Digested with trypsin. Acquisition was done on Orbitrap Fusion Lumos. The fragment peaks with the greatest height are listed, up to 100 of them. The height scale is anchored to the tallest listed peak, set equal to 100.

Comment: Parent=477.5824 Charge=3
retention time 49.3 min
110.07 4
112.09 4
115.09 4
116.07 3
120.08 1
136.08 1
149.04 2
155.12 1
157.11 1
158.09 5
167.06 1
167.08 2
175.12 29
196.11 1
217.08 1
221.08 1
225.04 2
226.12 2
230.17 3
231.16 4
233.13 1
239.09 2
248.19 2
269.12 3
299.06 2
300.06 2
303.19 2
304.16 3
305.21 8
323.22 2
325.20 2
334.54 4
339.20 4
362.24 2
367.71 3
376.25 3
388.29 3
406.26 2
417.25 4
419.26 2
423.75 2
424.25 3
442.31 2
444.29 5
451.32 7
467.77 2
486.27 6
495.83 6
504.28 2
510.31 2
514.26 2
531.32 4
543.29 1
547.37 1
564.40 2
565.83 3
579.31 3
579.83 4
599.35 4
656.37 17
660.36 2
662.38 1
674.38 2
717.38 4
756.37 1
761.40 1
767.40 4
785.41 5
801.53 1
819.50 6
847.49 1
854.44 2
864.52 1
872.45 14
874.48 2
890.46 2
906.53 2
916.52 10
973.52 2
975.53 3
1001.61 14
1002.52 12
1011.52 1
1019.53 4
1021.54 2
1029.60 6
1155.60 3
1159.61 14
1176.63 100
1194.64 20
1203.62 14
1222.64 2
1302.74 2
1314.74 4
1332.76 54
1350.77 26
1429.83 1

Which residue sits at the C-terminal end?
Arginine (R)

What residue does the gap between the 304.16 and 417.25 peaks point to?
Here the gap is 113.09, a match for leucine or isoleucine (L/I) with its residue mass of 113.08.

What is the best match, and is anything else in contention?
[+304.2071]-RSEGLS[+79.9663]LER
Probability: 99%

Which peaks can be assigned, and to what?
175.12 y1
304.16 y2
417.25 y3
231.16 b1^2
339.20 b3^2
367.71 b4^2
847.49 b5
424.25 b5^2
157.11 y1-H2O
158.09 y1-NH3
486.27 y4-H3PO4
599.35 y5-H3PO4
656.37 y6-H3PO4
785.41 y7-H3PO4
872.45 y8-H3PO4
531.32 b2-NH3
660.36 b3-NH3
717.38 b4-NH3
916.52 b6-H3PO4
1029.60 b7-H3PO4
579.83 b8-H3PO4^2
819.50 a5
112.09 imm(R-NH3)
305.21 tag ion

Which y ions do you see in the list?
y1, y2 and y3.

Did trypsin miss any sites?
1 missed, following R1.